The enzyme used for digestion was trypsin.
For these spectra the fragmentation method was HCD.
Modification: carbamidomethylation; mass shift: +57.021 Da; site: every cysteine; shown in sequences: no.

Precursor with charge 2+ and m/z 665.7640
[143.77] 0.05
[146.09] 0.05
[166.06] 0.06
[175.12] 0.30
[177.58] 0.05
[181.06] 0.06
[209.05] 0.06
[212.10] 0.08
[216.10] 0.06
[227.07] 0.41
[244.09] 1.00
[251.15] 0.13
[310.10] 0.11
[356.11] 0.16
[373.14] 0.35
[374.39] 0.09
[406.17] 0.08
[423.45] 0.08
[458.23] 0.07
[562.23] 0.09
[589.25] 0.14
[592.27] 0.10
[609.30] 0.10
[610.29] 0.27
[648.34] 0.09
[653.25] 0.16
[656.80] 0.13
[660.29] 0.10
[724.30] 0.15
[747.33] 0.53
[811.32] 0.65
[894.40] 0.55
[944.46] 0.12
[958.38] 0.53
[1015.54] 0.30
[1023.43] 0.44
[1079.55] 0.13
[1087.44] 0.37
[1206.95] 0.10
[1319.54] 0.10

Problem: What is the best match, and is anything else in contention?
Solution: DQEFSADM[+15.9949]TDR - 99%

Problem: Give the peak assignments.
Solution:
* 244.09 = b2
* 811.32 = y7
* 894.40 = y8-CH4SO
* 958.38 = y8
* 747.33 = y7-CH4SO
* 1023.43 = y9-CH4SO
* 227.07 = b2-NH3
* 1087.44 = y9
* 373.14 = b3
* 175.12 = y1
* 653.25 = y5
* 356.11 = b3-NH3
* 724.30 = y6
* 589.25 = y5-CH4SO
* 660.29 = y6-CH4SO
* 406.17 = y7^2
* 216.10 = a2

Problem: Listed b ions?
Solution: b2 and b3.

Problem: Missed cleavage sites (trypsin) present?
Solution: No.

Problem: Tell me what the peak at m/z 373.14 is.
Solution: The peak at m/z 373.14 is assigned to b3, which represents the first 3 residues (DQE), charge 1+.